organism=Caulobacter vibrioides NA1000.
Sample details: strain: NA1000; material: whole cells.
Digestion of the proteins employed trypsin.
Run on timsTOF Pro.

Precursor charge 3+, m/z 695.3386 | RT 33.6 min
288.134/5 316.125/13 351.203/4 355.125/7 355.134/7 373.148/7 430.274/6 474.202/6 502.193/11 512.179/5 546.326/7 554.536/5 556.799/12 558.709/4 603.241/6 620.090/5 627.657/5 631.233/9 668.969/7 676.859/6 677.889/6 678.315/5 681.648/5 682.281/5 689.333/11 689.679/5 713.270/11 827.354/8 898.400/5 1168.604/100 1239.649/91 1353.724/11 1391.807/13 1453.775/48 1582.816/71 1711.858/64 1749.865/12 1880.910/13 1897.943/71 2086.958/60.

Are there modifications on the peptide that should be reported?
No reportable modification.

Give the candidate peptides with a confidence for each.
GEWEETIAGPTPDRDALAR
Conf.: 99%

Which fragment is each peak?
- y6^2, 351.203
- b3-H2O, 355.134
- b3, 373.148
- y4, 430.274
- b4, 502.193
- a5, 603.241
- b5, 631.233
- y13^2, 676.859
- precursor-H2O^3, 689.333
- b7-H2O, 827.354
- b8-H2O, 898.400
- y11, 1168.604
- y12, 1239.649
- y14, 1453.775
- y15, 1582.816
- y16, 1711.858
- y17-NH3, 1880.910
- y17, 1897.943

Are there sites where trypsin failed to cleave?
The enzyme failed to cut after R14, giving a count of 1.

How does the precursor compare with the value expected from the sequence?
The error is -1.5 ppm, given a calculated m/z of 695.3396.

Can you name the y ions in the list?
y4, y6, y11, y12, y13, y14, y15, y16 and y17.